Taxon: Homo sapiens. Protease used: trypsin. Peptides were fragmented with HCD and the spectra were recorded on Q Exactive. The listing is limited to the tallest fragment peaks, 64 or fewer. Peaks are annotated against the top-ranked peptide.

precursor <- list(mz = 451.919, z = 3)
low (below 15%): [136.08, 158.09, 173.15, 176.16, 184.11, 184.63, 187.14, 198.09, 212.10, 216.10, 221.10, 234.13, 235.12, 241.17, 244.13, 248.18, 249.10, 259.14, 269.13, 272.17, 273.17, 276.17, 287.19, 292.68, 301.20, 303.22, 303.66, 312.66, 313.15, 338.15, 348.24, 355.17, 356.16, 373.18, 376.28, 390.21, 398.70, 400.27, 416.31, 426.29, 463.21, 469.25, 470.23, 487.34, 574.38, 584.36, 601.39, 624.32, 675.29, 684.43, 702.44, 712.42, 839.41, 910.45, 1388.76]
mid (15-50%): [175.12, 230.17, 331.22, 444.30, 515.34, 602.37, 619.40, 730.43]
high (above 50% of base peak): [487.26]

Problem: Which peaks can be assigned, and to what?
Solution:
y1: 175.12
y2: 276.17
y3: 390.21
y4: 487.26
y4 2+: 244.13
y5: 624.32
y5 2+: 312.66
y7: 839.41
y8: 910.45
b1: 331.22
b2: 444.30
b3: 515.34
b4: 602.37
b5: 730.43
y1-NH3: 158.09
y2-NH3: 259.14
y3-NH3: 373.18
y4-H2O: 469.25
y4-NH3: 470.23
y5-H2O 2+: 303.66
b2-H2O: 426.29
b4-H2O: 584.36
b5-H2O: 712.42
a1: 303.22
a2: 416.31
a4: 574.38
a5: 702.44
internal PN-CO: 184.11
internal SQ-H2O: 198.09
internal PN: 212.10
internal SQ: 216.10
internal HP: 235.12
internal PNT: 313.15
intact tag: 230.17

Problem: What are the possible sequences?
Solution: (tmt)-TIASQHPNTR (99%)